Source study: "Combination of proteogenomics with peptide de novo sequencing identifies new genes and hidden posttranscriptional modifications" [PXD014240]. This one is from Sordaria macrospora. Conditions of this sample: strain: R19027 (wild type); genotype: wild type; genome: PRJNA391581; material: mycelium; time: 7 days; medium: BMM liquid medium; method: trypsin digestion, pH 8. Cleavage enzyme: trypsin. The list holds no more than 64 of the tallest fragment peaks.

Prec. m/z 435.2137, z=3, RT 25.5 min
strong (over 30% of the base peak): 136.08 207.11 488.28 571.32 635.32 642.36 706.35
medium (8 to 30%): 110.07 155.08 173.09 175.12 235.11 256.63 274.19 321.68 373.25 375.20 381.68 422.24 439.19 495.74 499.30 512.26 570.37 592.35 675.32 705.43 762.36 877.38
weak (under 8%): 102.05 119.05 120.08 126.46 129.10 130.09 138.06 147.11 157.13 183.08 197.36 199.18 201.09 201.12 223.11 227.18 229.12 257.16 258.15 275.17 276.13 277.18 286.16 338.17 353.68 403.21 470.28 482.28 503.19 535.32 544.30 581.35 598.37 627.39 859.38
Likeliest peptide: EALLDSYHAER (confidence 0.99)
PTMs: none | Formula: C56H86N16O20 | Mass error: -0.9 ppm | Share of listed intensity explained: 39% | Source protein: FAD-binding domain-containing protein (SMACR_02762, A0A8S8ZFP4) | Protein positions: 365-375 | Precursor neutral mass: 1302.619 Da | Order not fixed by the main ion series: E1-A2, A9-E10
Marked peaks: 102.05 a1, 110.07 imm. H, 136.08 imm. Y, 173.09 a2, 175.12 y1, 183.08 b2-H2O, 201.09 b2, 256.63 y4++, 338.17 y5++, 375.20 y3, 381.68 y6++, 439.19 y7++, 495.74 y8++, 503.19 internal DSYH, 512.26 y4, 675.32 y5, 762.36 y6, 859.38 y7-H2O, 877.38 y7
Probable second peptide in the scan: KKGNAVLGIFQK (3+), giving 147.11 y1, 275.17 y2, 422.24 y3, 499.30 b5, 535.32 y4, 592.35 y5, 598.37 b6, 705.43 y6